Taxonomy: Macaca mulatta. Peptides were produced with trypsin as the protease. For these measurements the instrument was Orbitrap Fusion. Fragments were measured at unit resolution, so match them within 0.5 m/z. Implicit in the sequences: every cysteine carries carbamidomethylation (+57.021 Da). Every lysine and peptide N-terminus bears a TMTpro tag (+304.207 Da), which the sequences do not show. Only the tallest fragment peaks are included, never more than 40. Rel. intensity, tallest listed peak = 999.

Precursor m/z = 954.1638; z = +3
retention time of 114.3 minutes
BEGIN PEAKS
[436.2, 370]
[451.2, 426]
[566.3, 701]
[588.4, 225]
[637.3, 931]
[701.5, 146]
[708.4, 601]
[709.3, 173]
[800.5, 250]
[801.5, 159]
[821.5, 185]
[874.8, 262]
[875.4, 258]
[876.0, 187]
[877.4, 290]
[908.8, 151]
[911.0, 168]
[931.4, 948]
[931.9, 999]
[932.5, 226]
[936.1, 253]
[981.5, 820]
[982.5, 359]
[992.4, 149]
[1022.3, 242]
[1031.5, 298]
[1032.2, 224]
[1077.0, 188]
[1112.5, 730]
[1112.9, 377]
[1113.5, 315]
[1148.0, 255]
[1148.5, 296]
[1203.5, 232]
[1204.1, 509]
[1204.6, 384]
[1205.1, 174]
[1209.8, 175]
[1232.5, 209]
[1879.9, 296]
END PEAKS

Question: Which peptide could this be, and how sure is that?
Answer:
* VAILVDDMADTCGTICLAADK 99%

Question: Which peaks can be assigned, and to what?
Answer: 451.2 (y1), 566.3 (y2), 588.4 (b3), 637.3 (y3), 701.5 (b4), 708.4 (y4), 709.3 (y4 isotope), 800.5 (b5), 801.5 (b5 isotope), 821.5 (y5), 874.8 (b14-18^2+), 931.4 (b15-18^2+), 981.5 (y6), 982.5 (y6 isotope), 1077.0 (b17^2+), 1112.5 (b18^2+), 1148.5 (b19^2+), 1232.5 (b9), 1879.9 (b15)

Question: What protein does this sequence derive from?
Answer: ribose-phosphate diphosphokinase (PRPS1L1, A0A5F8A181), residues 215 to 235.

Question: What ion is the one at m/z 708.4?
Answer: Peak m/z 708.4 -> y4: the last 4 residues (AADK), charge 1+.